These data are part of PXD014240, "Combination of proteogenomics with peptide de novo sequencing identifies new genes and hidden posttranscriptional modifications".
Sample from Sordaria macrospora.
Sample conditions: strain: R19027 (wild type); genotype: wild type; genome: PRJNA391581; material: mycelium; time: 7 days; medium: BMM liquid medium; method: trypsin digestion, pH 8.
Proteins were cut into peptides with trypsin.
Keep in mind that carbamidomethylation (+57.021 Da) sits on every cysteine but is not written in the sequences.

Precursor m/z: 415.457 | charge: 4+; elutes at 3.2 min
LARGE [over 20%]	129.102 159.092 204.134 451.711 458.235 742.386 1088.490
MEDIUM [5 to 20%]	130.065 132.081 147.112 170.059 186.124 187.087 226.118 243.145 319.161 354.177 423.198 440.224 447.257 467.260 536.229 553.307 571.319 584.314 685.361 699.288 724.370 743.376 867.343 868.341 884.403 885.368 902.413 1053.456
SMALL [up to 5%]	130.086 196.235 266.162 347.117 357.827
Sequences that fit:
- NKAGSIWCGTHKDGK | 0.99
Chemical formula: C70H111N23O22S
Calculated monoisotopic mass: 1657.7995 Da
Explained intensity: 78%
Backbone bonds with an ion: 11 of 14
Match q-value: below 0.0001
Taxon: Sordaria macrospora
Neutral mass: 1657.799 Da
Ion assignments: imm. W 159.092, b5 458.235, y2 204.134, y1-H2O 129.102, y9 1088.490, y7 742.386, y8^2+ 451.711, y8-H2O 884.403, b6 571.319, b5-H2O 440.224, b4-NH3 354.177, y8 902.413, y4 447.257, b2 243.145, y3 319.161, b6-H2O 553.307, y7-H2O 724.370, b2-NH3 226.118, y6 685.361, y2-H2O 186.124, y5 584.314, y1 147.112, internal HK 266.162, internal WC 347.117, y1-NH3 130.086